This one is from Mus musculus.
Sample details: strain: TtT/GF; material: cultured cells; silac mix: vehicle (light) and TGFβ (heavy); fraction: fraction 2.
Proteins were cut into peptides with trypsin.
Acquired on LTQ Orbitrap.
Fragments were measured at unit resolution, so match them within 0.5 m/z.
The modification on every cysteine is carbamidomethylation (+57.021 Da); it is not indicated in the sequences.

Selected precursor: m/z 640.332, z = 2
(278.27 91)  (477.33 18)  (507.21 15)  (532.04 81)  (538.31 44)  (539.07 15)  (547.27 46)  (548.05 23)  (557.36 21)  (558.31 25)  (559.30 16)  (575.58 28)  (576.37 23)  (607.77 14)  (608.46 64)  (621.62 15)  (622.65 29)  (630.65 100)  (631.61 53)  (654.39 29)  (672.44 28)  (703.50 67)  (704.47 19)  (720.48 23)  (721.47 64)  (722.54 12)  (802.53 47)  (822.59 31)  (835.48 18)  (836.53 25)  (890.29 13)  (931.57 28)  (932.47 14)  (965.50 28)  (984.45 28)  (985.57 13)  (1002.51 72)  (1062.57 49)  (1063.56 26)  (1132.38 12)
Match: TDLQTITNDPR(+6)
Estimated confidence: very strong, 99%
Modified residues: a heavy SILAC label on R11 | Elemental formula: C46[13C]6H88N16O21 | Calculated monoisotopic mass: 1278.6511 Da | Explained intensity: 32% | Bonds covered: 5 of 10 | Protein: Collagen alpha-3(VI) chain (Col6a3, E9PWQ3) | Taxon: Mus musculus
Ions assigned: 278.27 [y2] | 507.21 [y4] | 608.46 [y5] | 721.47 [y6] | 822.59 [y7] | 672.44 [b6] | 1002.51 [b9] | 654.39 [b6-H2O] | 984.45 [b9-H2O] | 722.54 [y6 iso1]